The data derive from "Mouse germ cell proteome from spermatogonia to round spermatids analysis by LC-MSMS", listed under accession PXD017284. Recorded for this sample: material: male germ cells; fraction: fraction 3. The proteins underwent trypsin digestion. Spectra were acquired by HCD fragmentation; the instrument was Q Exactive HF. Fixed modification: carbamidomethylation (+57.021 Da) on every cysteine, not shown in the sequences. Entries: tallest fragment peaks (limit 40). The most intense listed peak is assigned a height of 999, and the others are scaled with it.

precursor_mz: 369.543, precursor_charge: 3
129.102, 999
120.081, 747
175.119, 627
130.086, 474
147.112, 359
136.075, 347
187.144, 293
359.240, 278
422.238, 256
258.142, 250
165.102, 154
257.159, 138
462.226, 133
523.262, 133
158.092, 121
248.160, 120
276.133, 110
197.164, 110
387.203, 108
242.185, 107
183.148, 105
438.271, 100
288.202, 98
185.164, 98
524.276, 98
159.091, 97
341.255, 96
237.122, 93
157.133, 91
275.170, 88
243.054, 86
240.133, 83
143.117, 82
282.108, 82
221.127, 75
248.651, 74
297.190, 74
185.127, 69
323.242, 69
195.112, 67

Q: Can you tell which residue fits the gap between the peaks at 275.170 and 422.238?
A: The interval measures 147.068 and matches phenylalanine (F), residue mass 147.068.

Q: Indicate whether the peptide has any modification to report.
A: Negative.

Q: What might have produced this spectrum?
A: KLVNETFQK
ID confidence: almost certain
Other possibilities: nothing close

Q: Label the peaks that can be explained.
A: 120.081 immonium F, 129.102 y1-H2O, 130.086 y1-NH3, 147.112 y1, 242.185 b2, 257.159 y2-H2O, 258.142 y2-NH3, 275.170 y2, 323.242 b3-H2O, 341.255 b3, 422.238 y3, 438.271 b4-NH3

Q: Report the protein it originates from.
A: Nipped-B-like protein (Nipbl, Q6KCD5), residues 1898 to 1906.

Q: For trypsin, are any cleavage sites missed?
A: n = 1; after K1.